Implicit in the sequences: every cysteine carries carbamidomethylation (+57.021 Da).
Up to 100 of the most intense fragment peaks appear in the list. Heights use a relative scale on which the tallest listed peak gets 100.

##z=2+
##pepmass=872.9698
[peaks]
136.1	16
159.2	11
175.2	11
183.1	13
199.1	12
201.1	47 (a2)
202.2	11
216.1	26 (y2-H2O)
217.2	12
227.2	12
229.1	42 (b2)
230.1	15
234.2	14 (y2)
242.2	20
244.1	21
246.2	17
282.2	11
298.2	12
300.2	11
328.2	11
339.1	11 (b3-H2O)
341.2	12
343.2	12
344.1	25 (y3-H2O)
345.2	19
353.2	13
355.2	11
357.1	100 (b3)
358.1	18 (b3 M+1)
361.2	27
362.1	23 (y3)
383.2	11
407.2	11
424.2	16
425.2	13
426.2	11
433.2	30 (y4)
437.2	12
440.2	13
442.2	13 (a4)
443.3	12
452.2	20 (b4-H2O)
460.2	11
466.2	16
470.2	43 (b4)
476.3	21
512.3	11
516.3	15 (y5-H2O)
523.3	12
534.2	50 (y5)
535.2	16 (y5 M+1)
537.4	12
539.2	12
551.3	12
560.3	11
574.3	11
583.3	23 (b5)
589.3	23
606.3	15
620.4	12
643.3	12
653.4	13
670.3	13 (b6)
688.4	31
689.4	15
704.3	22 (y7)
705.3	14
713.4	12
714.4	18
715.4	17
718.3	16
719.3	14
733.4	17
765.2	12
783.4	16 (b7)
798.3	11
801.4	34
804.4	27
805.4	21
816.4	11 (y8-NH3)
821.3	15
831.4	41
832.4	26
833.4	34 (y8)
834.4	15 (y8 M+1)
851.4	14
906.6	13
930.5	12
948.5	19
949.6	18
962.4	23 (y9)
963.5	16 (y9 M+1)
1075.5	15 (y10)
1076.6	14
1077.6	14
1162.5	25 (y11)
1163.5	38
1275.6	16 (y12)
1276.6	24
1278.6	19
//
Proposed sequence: DLQILSLEEGITAQSK - 99%
Modified residues: none
Intensity explained: 39%
Bonds covered: 12 of 15
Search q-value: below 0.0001
Stretches of unproven order: D1-L2, G10-I11, S15-K16

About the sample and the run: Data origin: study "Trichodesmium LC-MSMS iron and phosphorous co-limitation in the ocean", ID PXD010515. The sample originates from Trichodesmium erythraeum IMS101. Recorded for this sample: strain: IMS101. The proteins were cleaved with trypsin. The mass spectrometer was Orbitrap Fusion. MS2 resolution: low (0.5 m/z tolerance).